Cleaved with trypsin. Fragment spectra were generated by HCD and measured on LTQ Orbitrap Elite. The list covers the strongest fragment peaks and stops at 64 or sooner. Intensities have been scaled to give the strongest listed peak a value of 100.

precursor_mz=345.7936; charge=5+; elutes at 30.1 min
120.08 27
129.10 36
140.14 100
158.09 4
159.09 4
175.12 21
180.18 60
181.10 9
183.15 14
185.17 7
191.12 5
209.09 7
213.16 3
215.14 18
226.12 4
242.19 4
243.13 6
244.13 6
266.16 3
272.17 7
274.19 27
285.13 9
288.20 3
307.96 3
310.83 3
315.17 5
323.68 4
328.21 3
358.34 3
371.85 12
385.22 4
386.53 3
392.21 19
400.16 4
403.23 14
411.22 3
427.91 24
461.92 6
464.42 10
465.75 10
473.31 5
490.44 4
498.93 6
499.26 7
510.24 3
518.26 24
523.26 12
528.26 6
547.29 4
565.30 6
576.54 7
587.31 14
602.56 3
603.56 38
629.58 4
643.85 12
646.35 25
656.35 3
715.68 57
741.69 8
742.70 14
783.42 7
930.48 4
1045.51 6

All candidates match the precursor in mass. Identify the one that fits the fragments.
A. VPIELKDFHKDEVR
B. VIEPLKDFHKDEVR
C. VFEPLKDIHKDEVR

Option B.

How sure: 99%
Assigned peaks: {"274.19": "y2+", "120.08": "immonium F", "646.35": "y5+", "518.26": "y4+", "175.12": "y1+", "392.21": "y6++", "403.23": "y3+", "587.31": "y9++", "523.26": "y8++", "643.85": "y10++", "465.75": "y7++", "185.17": "a2+", "783.42": "y6+", "1045.51": "y8+", "461.92": "y11+++", "528.26": "int KDFH", "315.17": "y5-NH3++", "158.09": "y1-NH3+", "385.22": "y3-H2O+", "323.68": "y5++", "930.48": "y7+", "400.16": "int DFH", "310.83": "y7+++", "213.16": "b2+"}